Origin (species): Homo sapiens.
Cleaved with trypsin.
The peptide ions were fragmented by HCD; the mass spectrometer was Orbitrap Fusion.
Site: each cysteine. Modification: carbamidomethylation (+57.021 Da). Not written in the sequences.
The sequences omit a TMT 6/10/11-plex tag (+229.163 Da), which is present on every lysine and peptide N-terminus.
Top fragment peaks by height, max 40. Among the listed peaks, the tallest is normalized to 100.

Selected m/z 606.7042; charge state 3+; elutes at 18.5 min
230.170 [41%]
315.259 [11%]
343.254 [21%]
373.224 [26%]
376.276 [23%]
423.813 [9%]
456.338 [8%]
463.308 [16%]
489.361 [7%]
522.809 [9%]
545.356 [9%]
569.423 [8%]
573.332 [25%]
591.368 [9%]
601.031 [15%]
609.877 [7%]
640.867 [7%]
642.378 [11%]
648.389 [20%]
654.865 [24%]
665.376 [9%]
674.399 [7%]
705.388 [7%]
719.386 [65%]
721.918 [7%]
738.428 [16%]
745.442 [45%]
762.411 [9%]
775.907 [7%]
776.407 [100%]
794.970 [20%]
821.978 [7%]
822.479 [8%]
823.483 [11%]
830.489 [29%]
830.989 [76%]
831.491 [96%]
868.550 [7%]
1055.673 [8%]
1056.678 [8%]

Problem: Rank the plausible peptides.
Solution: LQEENEKLK (0.99)

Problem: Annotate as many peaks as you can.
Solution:
ion	m/z
tag ion	230.17
a(1)	315.26
b(1)	343.25
y(1)	376.28
y(3)²⁺	423.81
y(2)	489.36
y(5)²⁺	545.36
prec-NH3³⁺	601.03
y(6)²⁺	609.88
b(7)²⁺	665.38
y(7)²⁺	674.40
b(8)²⁺	721.92
y(8)²⁺	738.43

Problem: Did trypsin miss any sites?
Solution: Yes; the enzyme missed 1, after K7.

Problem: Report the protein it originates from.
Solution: Leucine zipper transcription factor-like protein 1 (LZTFL1, Q9NQ48), residues 157 to 165.

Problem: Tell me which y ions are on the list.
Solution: y1, y2, y3, y5, y6, y7 and y8.

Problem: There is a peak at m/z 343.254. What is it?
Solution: m/z 343.254 is assigned as b(1), that is, the first residue (L), charge 1+.